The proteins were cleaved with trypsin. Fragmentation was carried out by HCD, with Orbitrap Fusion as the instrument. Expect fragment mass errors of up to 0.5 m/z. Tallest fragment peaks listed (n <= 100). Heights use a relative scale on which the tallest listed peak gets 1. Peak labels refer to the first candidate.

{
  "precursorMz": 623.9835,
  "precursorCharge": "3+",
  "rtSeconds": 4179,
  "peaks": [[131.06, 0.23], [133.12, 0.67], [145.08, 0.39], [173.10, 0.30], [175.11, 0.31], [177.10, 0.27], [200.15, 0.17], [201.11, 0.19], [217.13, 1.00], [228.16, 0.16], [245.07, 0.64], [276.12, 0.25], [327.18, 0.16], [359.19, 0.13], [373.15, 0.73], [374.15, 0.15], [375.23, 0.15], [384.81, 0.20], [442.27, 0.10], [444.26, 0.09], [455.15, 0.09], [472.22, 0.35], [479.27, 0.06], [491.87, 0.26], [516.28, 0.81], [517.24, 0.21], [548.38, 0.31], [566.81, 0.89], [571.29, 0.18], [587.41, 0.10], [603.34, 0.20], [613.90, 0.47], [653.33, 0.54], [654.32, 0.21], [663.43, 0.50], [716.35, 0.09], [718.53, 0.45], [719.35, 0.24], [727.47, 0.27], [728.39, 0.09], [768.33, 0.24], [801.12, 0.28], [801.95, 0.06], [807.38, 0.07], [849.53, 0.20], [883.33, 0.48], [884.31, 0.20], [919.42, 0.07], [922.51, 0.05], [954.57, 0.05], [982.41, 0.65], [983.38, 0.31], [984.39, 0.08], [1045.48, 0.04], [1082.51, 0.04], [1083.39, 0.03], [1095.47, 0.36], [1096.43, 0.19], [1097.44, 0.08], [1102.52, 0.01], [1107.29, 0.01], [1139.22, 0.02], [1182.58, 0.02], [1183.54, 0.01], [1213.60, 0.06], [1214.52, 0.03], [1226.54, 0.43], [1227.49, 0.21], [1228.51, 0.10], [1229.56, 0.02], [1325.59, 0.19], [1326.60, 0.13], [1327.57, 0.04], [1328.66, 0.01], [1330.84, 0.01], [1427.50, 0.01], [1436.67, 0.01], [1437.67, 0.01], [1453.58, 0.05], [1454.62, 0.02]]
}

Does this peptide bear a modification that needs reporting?
No modifications to list.

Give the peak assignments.
566.81 y14+++; 516.28 y4+; 982.41 y8+; 653.33 y5+; 663.43 y11++; 883.33 y7+; 613.90 y10++; 1226.54 y10+; 145.08 a2+; 1095.47 y9+; 175.11 y1+; 548.38 y9++; 983.38 y8+ iso1; 173.10 b2+; 801.12 y13++; 727.47 y12++; 491.87 y8++; 768.33 y6+; 1227.49 y10+ iso1; 654.32 y5+ iso1; 384.81 y6++; 884.31 y7+ iso1; 849.53 y14++; 1325.59 y11+; 1096.43 y9+ iso1; 327.18 y5++; 1326.60 y11+ iso1; 442.27 y7++; 1453.58 y12+; 1454.62 y12+ iso1; 1102.52 b10+

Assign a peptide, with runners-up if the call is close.
ATPFQVMIVDDHPLMR
Match probability: 0.99
Alternative assignments: none

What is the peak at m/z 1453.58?
The identity of the m/z 1453.58 peak is y12+: the last 12 residues (QVMIVDDHPLMR), charge 1+.